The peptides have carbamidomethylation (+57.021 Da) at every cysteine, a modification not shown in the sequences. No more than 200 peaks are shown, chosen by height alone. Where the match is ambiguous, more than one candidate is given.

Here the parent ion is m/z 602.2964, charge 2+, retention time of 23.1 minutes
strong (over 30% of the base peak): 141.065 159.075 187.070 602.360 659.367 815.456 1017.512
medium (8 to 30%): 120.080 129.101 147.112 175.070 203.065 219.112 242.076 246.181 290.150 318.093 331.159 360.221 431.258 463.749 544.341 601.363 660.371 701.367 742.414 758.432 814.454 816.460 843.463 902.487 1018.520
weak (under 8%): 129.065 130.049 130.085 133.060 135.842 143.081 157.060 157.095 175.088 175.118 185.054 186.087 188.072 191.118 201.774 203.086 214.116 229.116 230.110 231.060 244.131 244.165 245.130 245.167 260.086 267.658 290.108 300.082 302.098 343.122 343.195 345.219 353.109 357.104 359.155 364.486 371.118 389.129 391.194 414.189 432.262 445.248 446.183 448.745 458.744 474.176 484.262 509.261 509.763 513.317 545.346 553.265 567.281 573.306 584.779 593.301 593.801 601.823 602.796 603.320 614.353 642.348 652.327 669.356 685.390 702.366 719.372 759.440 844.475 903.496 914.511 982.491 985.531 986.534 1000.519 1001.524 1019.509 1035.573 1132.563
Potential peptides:
* ADN(deam)SGVDLANVK 99%
Modifications: deamidation on N3; Error: +0.3 ppm; Backbone bonds with an ion: 10 of 11; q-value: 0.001; Residues the ladder does not order: A1-D2
Explained peaks: y1-H2O (129.10); y1-NH3 (130.09); y1 (147.11); internal GV (157.10); a2 (159.08); internal N(deam)S-CO (175.07); internal N(deam)S-H2O (185.05); internal AN (186.09); b2 (187.07); b2 13C (188.07); internal N(deam)S (203.07); internal NV (214.12); internal DL (229.12); internal DN(deam) (231.06); internal N(deam)SG-H2O (242.08); y2 (246.18); internal N(deam)SG (260.09); internal DN(deam)S-H2O (300.08); b3 (302.10); internal DN(deam)S (318.09); y3-NH3 (343.20); internal N(deam)SGV (359.16); y3 (360.22); b4-H2O (371.12); b4 (389.13); y4 (431.26); y4 13C (432.26); y10^2 (509.26); y10^2 13C (509.76); y5 (544.34); y5 13C (545.35); y6 (659.37); y6 13C (660.37); y7 (758.43); y7 13C (759.44); y8 (815.46); y8 13C (816.46); y9 (902.49); y9 13C (903.50); y10 (1017.51); y10 13C (1018.52)

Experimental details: Cleavage enzyme: trypsin. Instrument: Orbitrap Exploris 480; fragmentation: HCD.